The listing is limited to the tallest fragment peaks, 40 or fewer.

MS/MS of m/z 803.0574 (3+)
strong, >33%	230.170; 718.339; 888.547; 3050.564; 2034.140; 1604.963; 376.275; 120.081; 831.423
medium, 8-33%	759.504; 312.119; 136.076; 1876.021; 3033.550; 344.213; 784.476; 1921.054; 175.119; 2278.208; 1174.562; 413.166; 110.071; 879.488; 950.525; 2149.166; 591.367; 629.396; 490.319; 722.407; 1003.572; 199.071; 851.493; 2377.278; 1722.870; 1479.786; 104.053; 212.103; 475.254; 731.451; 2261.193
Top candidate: (ac)-ADTTPNGPQGAGAVQFMMTNK(tmt) (60%)
Precursor neutral mass: 2406.150 Da
Fragment matches: imm M 104.053 | imm F 120.081 | whole tag 230.170 | b(3)-18 312.119 | y(1) 376.275 | b(4)-18 413.166 | y(2) 490.319 | y(3) 591.367 | y(4) 722.407

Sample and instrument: The sample is from Homo sapiens. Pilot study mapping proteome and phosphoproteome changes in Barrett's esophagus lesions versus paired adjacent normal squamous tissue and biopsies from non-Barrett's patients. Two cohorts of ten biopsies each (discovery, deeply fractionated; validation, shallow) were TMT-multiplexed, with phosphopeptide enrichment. Recorded for this sample: material: esophageal biopsy; multiplexed: Barrett's esophagus, paired adjacent normal and non-Barrett's control biopsies. The proteins were cleaved with trypsin. For these measurements the instrument was Q Exactive HF-X. Fragment peaks have been charge-reduced to 1+ wherever their charge could be determined.